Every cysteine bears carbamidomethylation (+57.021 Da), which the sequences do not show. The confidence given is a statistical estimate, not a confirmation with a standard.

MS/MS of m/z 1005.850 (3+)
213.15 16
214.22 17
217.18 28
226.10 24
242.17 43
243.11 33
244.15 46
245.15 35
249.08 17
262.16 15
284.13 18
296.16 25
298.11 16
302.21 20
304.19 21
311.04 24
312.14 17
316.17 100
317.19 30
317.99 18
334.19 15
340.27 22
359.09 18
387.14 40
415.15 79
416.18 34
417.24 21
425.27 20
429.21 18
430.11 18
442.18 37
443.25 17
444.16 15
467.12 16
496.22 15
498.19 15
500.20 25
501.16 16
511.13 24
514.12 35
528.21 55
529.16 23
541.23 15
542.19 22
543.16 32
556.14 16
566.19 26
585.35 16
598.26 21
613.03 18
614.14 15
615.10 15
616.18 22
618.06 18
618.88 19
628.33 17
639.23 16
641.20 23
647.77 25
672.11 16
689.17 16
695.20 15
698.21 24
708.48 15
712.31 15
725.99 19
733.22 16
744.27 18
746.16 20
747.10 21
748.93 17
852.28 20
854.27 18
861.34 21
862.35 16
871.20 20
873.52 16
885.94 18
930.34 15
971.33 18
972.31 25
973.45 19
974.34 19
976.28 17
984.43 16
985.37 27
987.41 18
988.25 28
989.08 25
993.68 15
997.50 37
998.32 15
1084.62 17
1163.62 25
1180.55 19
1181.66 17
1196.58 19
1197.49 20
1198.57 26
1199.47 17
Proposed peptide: NQPGDLLLEQADVVLTIGYDPIEYDPK (0.85); alternatively anything else (0.15)
Calculated monoisotopic mass: 3014.5124 Da
Backbone bonds with an ion: 7 of 26
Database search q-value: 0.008
Source protein: Acetolactate synthase (alsS, Q04789)
Taxon: Bacillus subtilis
Order taken from the database: N1-P3, G4-V14, L15-T16, G18-Y19, D20-Y24, P26-K27
Explained peaks: 244.15 -> y2, 359.09 -> y3, 976.28 -> y8, 1196.58 -> y10, 340.27 -> b3, 747.10 -> b14(2+), 854.27 -> b16(2+), 226.10 -> b2-NH3 or y2-H2O, 861.34 -> y7 or y15(2+)

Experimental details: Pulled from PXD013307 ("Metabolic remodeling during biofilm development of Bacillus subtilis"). Taxonomy: Bacillus subtilis subsp. subtilis NCIB 3610 = ATCC 6051 = DSM 10. Recorded for this sample: strain: NCIB 3610; material: pellicle biofilm cells; time: 32 h. The protein sample was treated with trypsin for digestion. Dissociation method: HCD. The fragment scans are low resolution (about ±0.5 m/z).